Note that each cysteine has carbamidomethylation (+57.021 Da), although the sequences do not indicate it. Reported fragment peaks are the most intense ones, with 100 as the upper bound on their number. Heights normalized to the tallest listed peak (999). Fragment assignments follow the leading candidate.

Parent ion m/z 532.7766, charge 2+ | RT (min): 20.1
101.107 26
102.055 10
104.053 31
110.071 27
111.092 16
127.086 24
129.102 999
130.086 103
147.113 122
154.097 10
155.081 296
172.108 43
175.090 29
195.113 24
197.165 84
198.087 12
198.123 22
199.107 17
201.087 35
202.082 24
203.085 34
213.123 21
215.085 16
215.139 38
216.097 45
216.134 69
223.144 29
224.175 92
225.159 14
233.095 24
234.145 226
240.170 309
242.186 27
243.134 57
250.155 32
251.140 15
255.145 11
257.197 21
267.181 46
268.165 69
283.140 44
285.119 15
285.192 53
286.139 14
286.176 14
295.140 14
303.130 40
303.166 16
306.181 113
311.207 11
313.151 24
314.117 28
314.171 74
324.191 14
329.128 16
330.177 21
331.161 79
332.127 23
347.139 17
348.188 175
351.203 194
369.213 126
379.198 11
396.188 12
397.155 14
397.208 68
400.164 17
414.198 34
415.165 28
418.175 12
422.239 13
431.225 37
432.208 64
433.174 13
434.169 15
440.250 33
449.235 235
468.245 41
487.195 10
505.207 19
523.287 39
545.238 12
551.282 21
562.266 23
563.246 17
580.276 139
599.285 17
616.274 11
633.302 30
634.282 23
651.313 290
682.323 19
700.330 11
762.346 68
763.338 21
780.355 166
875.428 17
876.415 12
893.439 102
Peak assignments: 147.113 (y1 +K), 234.145 (y2 +S), 348.188 (y3 +N), 449.235 (y4 +T), 580.276 (y5 +M), 651.313 (y6 +A), 780.355 (y7 +E), 893.439 (y8 +L), 172.108 (b1 +[Carbamyl]-K), 285.192 (b2 +L), 129.102 (y1-H2O), 130.086 (y1-NH3), 216.134 (y2-H2O), 330.177 (y3-H2O), 331.161 (y3-NH3), 431.225 (y4-H2O), 432.208 (y4-NH3), 562.266 (y5-H2O), 563.246 (y5-NH3), 633.302 (y6-H2O), 634.282 (y6-NH3), 762.346 (y7-H2O), 875.428 (y8-H2O), 876.415 (y8-NH3), 267.181 (b2-H2O), 268.165 (b2-NH3), 397.208 (b3-NH3), 468.245 (b4-NH3), 599.285 (b5-NH3), 700.330 (b6-NH3), 257.197 (a2), 175.090 (internal-AM-CO), 198.087 (internal-TN-H2O), 201.087 (internal-EA), 202.082 (internal-NS), 203.085 (internal-AM), 215.085 (internal-MT-H2O), 215.139 (internal-LE-CO), 216.097 (internal-TN), 233.095 (internal-MT), 243.134 (internal-LE), 285.119 (internal-TNS-H2O), 303.130 (internal-TNS), 314.117 (internal-EAM-H2O), 314.171 (internal-LEA), 329.128 (internal-MTN-H2O), 332.127 (internal-EAM), 347.139 (internal-MTN), 418.175 (internal-AMTN), 433.174 (internal-EAMT), 434.169 (internal-MTNS), 101.107 (immonium K), 102.055 (immonium E), 104.053 (immonium M)
Possible identities: {"[Carbamyl]-KLEAMTNSK": "99%"}
Mods: carbamylation on the N-terminus | Molecular formula: C43H77N13O16S | Theoretical neutral mass: 1063.5332 Da | Error: +5.1 ppm | Matched intensity: 67% | Bond coverage: 8 of 8 | From protein: Vinculin (VCL, P18206) | Taxon: Homo sapiens | Precursor neutral mass: 1063.539 Da

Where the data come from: The sample derives from Homo sapiens. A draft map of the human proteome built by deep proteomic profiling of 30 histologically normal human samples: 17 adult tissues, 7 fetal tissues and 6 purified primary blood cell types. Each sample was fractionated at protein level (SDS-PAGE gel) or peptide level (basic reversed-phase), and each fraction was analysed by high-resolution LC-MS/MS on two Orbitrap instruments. Conditions of this sample: clinical group: histologically normal; time: adult; material: platelets; extract: basic reversed-phase peptide fractionation; method: basic reversed-phase fractionation, LTQ Orbitrap Velos; fraction: 20. Proteins were subjected to digestion with trypsin. Fragmentation technique: HCD.